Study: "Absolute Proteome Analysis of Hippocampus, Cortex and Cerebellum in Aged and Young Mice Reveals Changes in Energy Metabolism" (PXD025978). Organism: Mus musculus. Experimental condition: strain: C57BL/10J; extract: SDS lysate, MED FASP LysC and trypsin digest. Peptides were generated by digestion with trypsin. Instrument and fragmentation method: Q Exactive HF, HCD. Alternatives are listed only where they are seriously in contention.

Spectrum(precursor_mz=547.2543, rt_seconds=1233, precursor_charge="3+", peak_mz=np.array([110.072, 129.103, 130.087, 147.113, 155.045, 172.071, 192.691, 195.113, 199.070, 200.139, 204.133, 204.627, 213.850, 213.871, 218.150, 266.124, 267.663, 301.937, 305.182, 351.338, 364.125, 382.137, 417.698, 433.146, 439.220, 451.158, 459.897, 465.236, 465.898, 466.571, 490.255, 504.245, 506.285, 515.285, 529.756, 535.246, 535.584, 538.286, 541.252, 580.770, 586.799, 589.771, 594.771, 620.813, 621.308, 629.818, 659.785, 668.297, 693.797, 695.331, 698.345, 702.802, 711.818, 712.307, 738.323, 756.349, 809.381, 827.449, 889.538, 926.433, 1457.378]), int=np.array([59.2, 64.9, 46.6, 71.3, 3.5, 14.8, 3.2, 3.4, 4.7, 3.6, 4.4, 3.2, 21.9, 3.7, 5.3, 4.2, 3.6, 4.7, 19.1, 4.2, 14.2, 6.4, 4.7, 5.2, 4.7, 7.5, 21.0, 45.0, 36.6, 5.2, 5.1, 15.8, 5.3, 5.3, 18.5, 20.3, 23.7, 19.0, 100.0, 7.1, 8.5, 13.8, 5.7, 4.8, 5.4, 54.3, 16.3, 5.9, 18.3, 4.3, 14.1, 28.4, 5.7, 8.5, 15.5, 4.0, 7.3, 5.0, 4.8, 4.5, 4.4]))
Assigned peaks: prec-H2O(3+) 541.25, y(1) 147.11, y(1)-H2O 129.10, immonium H 110.07, y(11)(2+) 629.82, y(1)-NH3 130.09, y(8)(2+) 465.24, y(12)(3+) 465.90, b(12)-H2O(2+) 702.80, y(3) 305.18, y(9)(2+) 529.76, b(11)-NH3(2+) 659.79, y(13)(3+) 504.25, b(13)-H2O(2+) 738.32, b(3)-H2O 364.13, y(12)(2+) 698.35, b(4)-H2O 451.16, b(3) 382.14, b(11)(2+) 668.30, b(10)-H2O(2+) 594.77, y(11)-NH3(2+) 621.31, y(5)-H2O 515.29, y(2) 218.15, y(11)-H2O(2+) 620.81, y(2)-H2O 200.14
Proposed sequence: EDHSLEHRCVESAK (secure)
Molecular formula: C66H106N22O25S
Calculated mass: 1638.7420 Da
Precursor error: -0.6 ppm
Intensity explained: 70%
Backbone bonds with an ion: 8 of 13
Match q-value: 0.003
Protein: Gamma-aminobutyric acid receptor-associated protein-like 2 (Gabarapl2, P60521)
Taxon: Mus musculus
Stretches of unproven order: S4-L5, H7-E11